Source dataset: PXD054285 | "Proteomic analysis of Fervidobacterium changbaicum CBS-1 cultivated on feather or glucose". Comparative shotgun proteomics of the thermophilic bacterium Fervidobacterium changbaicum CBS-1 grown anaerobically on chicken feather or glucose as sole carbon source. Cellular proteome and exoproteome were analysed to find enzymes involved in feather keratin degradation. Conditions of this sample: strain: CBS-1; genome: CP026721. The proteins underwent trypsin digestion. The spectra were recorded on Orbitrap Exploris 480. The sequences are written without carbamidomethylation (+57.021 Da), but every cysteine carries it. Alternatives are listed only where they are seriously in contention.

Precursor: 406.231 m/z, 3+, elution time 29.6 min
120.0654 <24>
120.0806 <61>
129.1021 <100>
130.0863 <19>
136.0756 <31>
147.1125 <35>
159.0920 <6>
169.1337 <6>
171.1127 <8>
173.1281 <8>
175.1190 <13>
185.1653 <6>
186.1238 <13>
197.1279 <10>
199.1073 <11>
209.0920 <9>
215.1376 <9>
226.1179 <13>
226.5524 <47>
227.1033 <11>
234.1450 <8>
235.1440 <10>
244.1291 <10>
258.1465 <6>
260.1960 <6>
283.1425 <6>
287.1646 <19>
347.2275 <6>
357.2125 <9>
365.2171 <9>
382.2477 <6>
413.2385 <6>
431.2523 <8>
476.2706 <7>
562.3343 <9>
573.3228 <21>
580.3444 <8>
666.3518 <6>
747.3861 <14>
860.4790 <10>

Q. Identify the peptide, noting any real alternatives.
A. IDKLSSPELSK
Assignment confidence: high, 99%

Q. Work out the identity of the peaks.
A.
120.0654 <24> ?
120.0806 <61> ?
129.1021 <100> y_1-H2O
130.0863 <19> y_1-NH3
136.0756 <31> ?
147.1125 <35> y_1
159.0920 <6> ?
169.1337 <6> ?
171.1127 <8> ?
173.1281 <8> ?
175.1190 <13> ?
185.1653 <6> ?
186.1238 <13> ?
197.1279 <10> ?
199.1073 <11> ?
209.0920 <9> ?
215.1376 <9> ?
226.1179 <13> ?
226.5524 <47> ?
227.1033 <11> ?
234.1450 <8> y_2
235.1440 <10> ?
244.1291 <10> ?
258.1465 <6> ?
260.1960 <6> ?
283.1425 <6> ?
287.1646 <19> y_5++
347.2275 <6> y_3
357.2125 <9> b_3
365.2171 <9> ?
382.2477 <6> ?
413.2385 <6> ?
431.2523 <8> ?
476.2706 <7> y_4
562.3343 <9> ?
573.3228 <21> y_5
580.3444 <8> ?
666.3518 <6> ?
747.3861 <14> y_7
860.4790 <10> y_8

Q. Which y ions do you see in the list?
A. y1, y2, y3, y4, y5, y7 and y8.

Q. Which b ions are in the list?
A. b3.